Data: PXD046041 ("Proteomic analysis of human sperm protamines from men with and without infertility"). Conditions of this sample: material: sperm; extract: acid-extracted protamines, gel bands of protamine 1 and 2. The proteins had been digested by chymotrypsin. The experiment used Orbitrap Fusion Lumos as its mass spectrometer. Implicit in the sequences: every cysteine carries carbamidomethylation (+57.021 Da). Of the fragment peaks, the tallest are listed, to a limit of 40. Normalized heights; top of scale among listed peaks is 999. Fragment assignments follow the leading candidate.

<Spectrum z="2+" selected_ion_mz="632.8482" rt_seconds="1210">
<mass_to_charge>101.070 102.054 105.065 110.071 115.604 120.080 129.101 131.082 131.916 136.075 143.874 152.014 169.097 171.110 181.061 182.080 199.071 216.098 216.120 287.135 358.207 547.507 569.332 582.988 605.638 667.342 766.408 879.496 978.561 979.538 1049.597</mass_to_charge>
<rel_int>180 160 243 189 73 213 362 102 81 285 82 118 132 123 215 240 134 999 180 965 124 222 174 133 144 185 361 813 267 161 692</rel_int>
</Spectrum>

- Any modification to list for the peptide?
  Modifications to report: none.

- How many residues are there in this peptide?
  11 amino acid residues.

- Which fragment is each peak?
  182.08 [y1+ +Y] | 667.34 [y5+] | 766.41 [y6+ +V] | 879.50 [y7+ +L] | 978.56 [y8+ +V] | 1049.60 [y9+ +A] | 216.10 [b2+ +SQ] | 287.14 [b3+ +A] | 199.07 [b2-NH3+] | 101.07 [imm(Q)] | 136.08 [imm(Y)]

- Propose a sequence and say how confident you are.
  SQAVLVDRTIY
Confidence in the match: very strong

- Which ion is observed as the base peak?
  The signal at m/z 216.098 is annotated b2+: the first 2 residues (SQ), charge 1+.

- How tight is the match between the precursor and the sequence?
  Taking 632.8484 as the calculated m/z, the error equals -0.4 ppm.

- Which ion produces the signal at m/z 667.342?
  The ion observed at m/z 667.342 is y5+. It represents the last 5 residues (DRTIY), charge 1+.

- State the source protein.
  2-iminobutanoate/2-iminopropanoate deaminase (RIDA, P52758), residues 22 to 32.